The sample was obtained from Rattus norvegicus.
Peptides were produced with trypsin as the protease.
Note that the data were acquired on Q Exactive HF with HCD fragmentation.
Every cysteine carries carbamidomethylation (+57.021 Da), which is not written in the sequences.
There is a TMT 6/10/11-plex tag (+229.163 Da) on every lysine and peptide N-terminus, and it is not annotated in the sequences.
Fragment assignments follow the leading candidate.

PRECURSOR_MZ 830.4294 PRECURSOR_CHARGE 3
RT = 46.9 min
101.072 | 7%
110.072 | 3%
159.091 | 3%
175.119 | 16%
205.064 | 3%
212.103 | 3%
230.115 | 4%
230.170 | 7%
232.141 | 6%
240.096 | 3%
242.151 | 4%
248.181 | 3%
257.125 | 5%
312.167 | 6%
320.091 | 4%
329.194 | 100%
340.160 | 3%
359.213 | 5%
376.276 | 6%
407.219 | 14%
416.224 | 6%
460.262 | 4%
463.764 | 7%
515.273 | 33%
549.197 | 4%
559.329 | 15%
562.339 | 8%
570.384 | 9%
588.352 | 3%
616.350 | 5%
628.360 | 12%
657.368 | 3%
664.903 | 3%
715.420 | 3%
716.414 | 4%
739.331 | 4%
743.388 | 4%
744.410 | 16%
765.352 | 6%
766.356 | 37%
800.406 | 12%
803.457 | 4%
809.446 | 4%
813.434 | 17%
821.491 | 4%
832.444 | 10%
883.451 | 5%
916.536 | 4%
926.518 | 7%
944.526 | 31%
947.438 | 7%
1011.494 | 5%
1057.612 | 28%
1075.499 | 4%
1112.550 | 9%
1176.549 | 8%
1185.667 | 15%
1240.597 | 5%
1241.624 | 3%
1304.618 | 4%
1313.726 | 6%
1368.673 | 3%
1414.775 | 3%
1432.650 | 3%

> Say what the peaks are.
m/z 101.07: immonium Q
m/z 159.09: immonium W
m/z 175.12: y1
m/z 205.06: internal M[+15.9949]G
m/z 212.10: internal QT-H2O
m/z 230.12: internal QT
m/z 230.17: whole tag
m/z 232.14: y2
m/z 242.15: internal LQ
m/z 257.13: internal QQ
m/z 312.17: y3-NH3
m/z 320.09: internal M[+15.9949]GD
m/z 329.19: y3
m/z 359.21: b1
m/z 460.26: b2
m/z 515.27: y4
m/z 559.33: b3
m/z 588.35: a4
m/z 616.35: b4
m/z 628.36: y5
m/z 716.41: a5
m/z 743.39: y6
m/z 744.41: b5
m/z 800.41: y7
m/z 813.43: b6-H2O
m/z 916.54: a7
m/z 926.52: b7-H2O
m/z 944.53: b7
m/z 947.44: y8
m/z 1057.61: b8
m/z 1075.50: y9
m/z 1112.55: y10-CH4SO
m/z 1176.55: y10
m/z 1185.67: b9
m/z 1304.62: y11
m/z 1313.73: b10
m/z 1368.67: y12-CH4SO
m/z 1414.78: b11

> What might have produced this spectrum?
ETVGQSLLQQTQM[+15.9949]GDIWPGR - 99%

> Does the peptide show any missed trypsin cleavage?
Zero.

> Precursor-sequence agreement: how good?
With a calculated m/z of 830.4267, the error comes to +3.2 ppm.

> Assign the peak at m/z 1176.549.
Identity of m/z 1176.549: y10 - the last 10 residues (TQMGDIWPGR), charge 1+.

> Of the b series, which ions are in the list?
b1, b2, b3, b4, b5, b7, b8, b9, b10 and b11.